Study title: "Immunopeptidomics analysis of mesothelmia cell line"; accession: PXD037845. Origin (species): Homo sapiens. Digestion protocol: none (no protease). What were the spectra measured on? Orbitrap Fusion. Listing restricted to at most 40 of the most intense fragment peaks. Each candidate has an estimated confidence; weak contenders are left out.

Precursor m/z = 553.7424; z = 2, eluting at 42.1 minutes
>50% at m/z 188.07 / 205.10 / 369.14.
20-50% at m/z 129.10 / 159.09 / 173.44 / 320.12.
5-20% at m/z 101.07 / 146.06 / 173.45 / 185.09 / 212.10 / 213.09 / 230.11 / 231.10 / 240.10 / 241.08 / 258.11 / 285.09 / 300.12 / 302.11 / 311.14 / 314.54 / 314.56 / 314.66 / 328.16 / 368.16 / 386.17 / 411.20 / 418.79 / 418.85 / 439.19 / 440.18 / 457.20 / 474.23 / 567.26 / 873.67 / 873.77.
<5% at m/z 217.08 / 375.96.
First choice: QEQAQTTDW
Confidence in the match: 99%
Competing matches: nothing close
Elemental formula: C46H67N13O19
Precursor error: +2.4 ppm
Backbone bonds with an ion: 5 of 8
Residues the ladder does not order: Q1-E2, Q5-T7
Peak assignments: a1 (101.07), immonium W (159.09), y1 (205.10), TD internal (217.08), a2 (230.11), b2-H2O (240.10), b2-NH3 (241.08), b2 (258.11), y2-H2O (302.11), y2 (320.12), QAQ internal (328.16), b3-H2O (368.16), b3-NH3 (369.14), b3 (386.17), b4-H2O (439.19), b4-NH3 (440.18), b4 (457.20), b5-H2O (567.26)